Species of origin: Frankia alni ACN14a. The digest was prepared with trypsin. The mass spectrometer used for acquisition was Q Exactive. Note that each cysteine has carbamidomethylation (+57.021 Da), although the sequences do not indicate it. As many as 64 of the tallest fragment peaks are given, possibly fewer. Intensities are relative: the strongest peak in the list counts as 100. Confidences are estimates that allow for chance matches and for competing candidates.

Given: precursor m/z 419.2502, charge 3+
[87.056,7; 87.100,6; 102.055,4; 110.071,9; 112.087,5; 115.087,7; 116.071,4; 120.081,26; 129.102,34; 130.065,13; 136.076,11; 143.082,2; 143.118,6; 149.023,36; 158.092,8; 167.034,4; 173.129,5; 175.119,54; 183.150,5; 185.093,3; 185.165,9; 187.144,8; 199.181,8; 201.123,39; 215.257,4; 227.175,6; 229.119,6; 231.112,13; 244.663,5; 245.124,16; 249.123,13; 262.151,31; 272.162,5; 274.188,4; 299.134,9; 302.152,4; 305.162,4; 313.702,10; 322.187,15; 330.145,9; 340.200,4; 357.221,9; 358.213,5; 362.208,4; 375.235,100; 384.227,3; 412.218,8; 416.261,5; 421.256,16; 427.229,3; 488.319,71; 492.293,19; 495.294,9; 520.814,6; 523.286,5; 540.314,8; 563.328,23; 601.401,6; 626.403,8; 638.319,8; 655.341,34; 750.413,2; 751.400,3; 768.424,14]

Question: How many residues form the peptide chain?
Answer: Number of residues: 11.

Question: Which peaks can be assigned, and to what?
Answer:
175.119: y1
262.151: y2
375.235: y3
488.319: y4
244.663: y4^2+
601.401: y5
229.119: b2
655.341: b6
768.424: b7
158.092: y1-17
245.124: y2-17
357.221: y3-18
523.286: b5-18
638.319: b6-17
750.413: b7-18
751.400: b7-17
201.123: a2
185.093: PS internal
199.181: IL-28 internal
227.175: IL internal
299.134: PSN internal
412.218: PSNI internal
427.229: KPSN internal
87.056: immonium N
112.087: immonium R-17

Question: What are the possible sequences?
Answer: {"DLKPSNILLSR": "confident, 99%"}

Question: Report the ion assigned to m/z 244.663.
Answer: Peak at m/z 244.663, assigned y4^2+: the last 4 residues (LLSR), charge 2+.

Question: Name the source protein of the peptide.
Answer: Serine/threonine-protein kinase pkwA (FRAAL5541, Q0RED6), residues 168 to 178.